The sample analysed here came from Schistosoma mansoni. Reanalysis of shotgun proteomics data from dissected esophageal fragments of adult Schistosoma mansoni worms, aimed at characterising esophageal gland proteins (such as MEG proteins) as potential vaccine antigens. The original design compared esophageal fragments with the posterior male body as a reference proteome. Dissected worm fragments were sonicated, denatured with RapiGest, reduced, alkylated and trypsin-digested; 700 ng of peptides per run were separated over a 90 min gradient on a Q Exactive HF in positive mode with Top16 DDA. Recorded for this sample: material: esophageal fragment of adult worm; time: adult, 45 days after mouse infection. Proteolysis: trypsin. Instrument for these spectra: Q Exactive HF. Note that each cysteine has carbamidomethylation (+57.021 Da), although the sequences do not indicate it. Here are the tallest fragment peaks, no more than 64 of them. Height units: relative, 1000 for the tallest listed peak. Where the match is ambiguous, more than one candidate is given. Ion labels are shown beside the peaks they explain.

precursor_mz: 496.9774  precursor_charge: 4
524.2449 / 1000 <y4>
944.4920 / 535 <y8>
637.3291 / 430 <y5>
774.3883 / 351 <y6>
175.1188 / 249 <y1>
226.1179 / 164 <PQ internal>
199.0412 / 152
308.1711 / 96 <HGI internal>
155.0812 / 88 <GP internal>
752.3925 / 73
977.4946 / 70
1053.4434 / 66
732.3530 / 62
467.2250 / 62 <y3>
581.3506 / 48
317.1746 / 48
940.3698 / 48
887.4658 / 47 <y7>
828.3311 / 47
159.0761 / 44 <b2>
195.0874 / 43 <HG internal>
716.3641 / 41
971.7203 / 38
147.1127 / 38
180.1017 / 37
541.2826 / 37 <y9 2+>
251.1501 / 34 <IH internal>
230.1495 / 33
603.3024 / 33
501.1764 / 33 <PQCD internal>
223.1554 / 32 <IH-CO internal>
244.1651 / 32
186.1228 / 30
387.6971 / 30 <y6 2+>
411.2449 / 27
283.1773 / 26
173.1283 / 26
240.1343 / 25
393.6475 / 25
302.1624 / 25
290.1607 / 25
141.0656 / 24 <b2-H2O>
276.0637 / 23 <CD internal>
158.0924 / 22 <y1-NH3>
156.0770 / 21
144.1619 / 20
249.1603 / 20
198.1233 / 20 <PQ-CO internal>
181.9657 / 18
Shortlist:
- TGPQCDSSAHGIHIGYER (0.99)
Calculated mass: 1983.8857 Da
Mass error: -2.6 ppm
Matched intensity: 74%
Backbone bonds with an ion: 9 of 17
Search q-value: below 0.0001